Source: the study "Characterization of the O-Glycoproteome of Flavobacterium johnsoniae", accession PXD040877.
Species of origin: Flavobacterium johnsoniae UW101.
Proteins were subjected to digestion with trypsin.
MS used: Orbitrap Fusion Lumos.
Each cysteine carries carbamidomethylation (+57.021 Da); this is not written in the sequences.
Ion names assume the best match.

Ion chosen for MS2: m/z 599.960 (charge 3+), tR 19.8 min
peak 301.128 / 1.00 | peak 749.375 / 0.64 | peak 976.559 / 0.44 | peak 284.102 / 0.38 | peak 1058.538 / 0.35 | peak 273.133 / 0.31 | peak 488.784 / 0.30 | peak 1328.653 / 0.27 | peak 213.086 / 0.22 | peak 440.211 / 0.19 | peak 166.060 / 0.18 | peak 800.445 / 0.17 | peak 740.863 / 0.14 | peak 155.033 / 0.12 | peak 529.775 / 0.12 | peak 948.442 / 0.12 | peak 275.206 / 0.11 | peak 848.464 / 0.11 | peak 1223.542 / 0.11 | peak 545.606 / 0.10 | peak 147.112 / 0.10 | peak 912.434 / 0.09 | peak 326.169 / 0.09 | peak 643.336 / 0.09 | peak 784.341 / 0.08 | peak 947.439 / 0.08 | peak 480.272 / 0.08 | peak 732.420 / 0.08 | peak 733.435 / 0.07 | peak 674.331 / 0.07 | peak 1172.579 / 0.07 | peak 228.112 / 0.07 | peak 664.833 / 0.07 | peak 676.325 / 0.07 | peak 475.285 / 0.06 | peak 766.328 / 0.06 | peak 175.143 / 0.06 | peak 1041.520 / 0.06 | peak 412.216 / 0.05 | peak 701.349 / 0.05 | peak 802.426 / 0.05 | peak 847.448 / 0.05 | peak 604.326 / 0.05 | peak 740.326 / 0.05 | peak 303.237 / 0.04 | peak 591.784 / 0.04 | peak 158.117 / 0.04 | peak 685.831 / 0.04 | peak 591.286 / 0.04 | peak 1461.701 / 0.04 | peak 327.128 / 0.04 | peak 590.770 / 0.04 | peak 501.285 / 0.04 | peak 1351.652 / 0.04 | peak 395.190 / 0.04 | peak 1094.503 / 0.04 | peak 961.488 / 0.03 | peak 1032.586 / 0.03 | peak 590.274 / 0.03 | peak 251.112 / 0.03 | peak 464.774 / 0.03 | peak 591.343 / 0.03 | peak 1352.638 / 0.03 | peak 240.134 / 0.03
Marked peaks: y1 at 147.112 | PD internal at 213.086 | a2 at 273.133 | y2 at 275.206 | b2 at 301.128 | PDL internal at 326.169 | PND internal at 327.128 | PDLN internal at 440.211 | y4 at 475.285 | y9 2+ at 529.775 | y14 3+ at 545.606 | y5 at 604.326 | y11 2+ at 643.336 | y6 at 732.420 | b6 at 740.326 | y13-NH3 2+ at 740.863 | y13 2+ at 749.375 | y7 at 847.448 | y8 at 961.488 | y9-NH3 at 1041.520 | y9 at 1058.538 | y10 at 1172.579
Sequence: YHPDLNPNDKEAEKK - 99%
PTMs: none
Elemental formula: C78H120N22O27
Monoisotopic mass: 1796.8693 Da
Bond coverage: 12 of 14
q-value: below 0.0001
Species: Flavobacterium johnsoniae
Stretches of unproven order: P3-D4, A12-E13